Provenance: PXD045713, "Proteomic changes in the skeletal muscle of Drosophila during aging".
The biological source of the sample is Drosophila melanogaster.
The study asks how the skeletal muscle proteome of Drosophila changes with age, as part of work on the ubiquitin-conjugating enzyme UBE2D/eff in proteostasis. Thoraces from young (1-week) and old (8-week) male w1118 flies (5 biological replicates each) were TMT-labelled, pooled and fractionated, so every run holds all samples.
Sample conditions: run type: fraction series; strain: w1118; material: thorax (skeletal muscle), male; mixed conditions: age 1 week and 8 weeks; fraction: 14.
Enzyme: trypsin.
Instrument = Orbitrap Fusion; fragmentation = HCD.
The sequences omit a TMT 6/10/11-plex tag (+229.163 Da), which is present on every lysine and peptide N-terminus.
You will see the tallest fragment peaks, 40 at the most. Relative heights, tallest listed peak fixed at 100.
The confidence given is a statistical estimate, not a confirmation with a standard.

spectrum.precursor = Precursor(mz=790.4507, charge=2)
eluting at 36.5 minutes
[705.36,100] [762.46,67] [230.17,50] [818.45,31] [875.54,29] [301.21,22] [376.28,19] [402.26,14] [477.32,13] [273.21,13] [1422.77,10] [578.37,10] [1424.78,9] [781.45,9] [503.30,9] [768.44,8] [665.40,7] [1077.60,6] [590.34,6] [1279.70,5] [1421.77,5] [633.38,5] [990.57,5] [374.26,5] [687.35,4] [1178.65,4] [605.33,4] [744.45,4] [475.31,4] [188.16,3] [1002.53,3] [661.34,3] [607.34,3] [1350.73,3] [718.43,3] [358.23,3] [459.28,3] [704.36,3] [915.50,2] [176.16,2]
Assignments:
y1 +K 376.28
y2 +T 477.32
y3 +T 578.37
y4 +S 665.40
y5 +P 762.46
y7 +LD 990.57
y8 +S 1077.60
b3 +SVS 503.30
b4 +S 590.34
b6 +LD 818.45
b7 +P 915.50
b8 +S 1002.53
y5-H2O 744.45
a3 475.31
prec-H2O++ 781.45
intact tag 230.17
Proposed sequence: SVSSLDPSTTK [75%]; other [25%]
Neutral mass: 1578.887 Da